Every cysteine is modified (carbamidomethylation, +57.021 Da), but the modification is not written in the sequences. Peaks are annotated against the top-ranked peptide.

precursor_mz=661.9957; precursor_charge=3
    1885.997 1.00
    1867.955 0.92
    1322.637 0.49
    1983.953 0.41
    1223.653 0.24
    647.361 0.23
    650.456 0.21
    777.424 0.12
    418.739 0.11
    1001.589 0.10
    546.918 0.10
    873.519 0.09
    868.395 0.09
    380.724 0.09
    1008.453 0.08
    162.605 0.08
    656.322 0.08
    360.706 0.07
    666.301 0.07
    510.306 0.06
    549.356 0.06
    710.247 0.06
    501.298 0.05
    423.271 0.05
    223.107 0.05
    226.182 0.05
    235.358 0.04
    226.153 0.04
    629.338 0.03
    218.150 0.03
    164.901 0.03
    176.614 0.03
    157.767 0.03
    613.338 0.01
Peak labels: {"510.31": "b5", "647.36": "b6 +H", "380.72": "b7^2 +L", "873.52": "b8 +L", "1001.59": "b9 +Q", "501.30": "b9^2", "710.25": "y5-NH3", "629.34": "precursor-H3PO4^3", "656.32": "precursor-NH3^3"}
Top candidate: KGPVQHLLQQQQS(ph)EQR (prob. 90%)
Modified residues: phosphorylation on S13
Formula: C80H135N28O29P
Theoretical neutral mass: 1982.9687 Da
Mass error: -1.7 ppm
Precursor neutral mass: 1982.965 Da

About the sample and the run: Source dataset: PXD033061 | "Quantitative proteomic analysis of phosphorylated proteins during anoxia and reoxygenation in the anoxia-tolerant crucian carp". The sample was taken from Carassius carassius. The study asks how protein phosphorylation in the brain and liver of the anoxia-tolerant crucian carp changes during anoxia and reoxygenation. Fish were kept 5 days in normoxia, 5 days in anoxia, or 5 days in anoxia followed by 1 day of reoxygenation, and phosphopeptides were quantified label-free. This deposit holds only brain runs. Experimental condition: material: brain; extract: phosphopeptides (TiO2 enrichment). Digested with trypsin. Run on Q Exactive.